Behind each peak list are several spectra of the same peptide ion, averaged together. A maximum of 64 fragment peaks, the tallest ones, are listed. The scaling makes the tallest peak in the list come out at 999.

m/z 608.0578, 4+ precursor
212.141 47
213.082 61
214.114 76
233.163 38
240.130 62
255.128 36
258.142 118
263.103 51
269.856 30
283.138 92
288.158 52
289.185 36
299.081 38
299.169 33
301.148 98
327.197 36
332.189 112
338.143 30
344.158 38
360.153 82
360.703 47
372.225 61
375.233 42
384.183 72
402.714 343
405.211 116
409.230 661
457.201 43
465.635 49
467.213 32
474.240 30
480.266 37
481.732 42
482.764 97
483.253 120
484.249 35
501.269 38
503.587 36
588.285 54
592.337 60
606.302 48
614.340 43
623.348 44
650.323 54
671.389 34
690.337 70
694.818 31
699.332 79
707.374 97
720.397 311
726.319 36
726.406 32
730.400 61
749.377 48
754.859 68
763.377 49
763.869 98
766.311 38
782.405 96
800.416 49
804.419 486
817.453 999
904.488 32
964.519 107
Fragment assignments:
m/z 804.419: y_7+
m/z 402.714: y_7++
m/z 483.253: b_5-H2O+
m/z 332.189: y_3+
m/z 301.148: b_3+
m/z 763.869: b_14++
m/z 707.374: y_6+
m/z 782.405: b_7-H2O+
m/z 283.138: b_3-H2O+
m/z 360.153: int PDF
m/z 699.332: b_13++
m/z 690.337: y_6-NH3+
m/z 754.859: b_14-H2O++
m/z 592.337: y_5+
m/z 288.158: y_5-NH3++
m/z 800.416: b_7+
m/z 614.340: b_6+
m/z 501.269: b_5+
m/z 484.249: b_5-NH3+
m/z 299.169: int LNA
Candidates, best first: {"VSNVTIWGNHSTTQ(+0.98)VPDFLNAK": "toss-up", "VSNVTIWGN(+0.98)HSTTQVPDFLNAK": "toss-up"}
Protein: Malate dehydrogenase [NADP], chloroplastic (P15719)
Organism: Zea mays

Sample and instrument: Sample: Zea mays. Dissociation method: CID.